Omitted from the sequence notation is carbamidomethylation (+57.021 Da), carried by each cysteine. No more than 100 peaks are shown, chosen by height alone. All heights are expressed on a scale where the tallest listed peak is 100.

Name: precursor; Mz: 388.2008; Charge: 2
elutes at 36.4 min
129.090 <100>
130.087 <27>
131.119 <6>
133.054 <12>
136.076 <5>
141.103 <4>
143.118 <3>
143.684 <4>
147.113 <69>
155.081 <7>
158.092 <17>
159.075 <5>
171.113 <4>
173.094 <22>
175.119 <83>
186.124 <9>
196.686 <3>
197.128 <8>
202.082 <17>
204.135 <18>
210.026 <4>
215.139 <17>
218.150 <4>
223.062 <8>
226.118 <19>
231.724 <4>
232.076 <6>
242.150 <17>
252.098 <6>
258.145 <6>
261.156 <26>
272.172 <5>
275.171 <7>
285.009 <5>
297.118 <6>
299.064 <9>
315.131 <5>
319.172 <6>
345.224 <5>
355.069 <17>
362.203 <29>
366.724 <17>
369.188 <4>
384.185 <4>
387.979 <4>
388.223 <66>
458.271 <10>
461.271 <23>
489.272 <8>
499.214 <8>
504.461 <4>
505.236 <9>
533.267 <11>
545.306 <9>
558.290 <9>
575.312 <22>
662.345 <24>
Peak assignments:
147.113  y1 +K
261.156  y2 +N
362.203  y3 +T
461.271  y4 +V
575.312  y5 +N
662.345  y6 +S
315.131  b3 +[+42.0106]-ASN
130.087  y1-NH3
558.290  y5-NH3
297.118  b3-H2O
173.094  a2
Proposed sequence: [+42.0106]-ASNVTNK [99%]
Modified residues: acetylation on the N-terminus | Elemental formula: C31H54N10O13 | Calculated mass: 774.3872 Da | Mass error: -0.2 ppm | Share of listed intensity explained: 30% | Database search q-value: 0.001 | Precursor neutral mass: 774.387 Da

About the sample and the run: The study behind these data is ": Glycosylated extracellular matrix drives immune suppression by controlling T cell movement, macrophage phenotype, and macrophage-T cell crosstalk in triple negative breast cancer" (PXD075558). The sample material stems from Homo sapiens. Digest: trypsin. The instrument in this experiment was Q Exactive.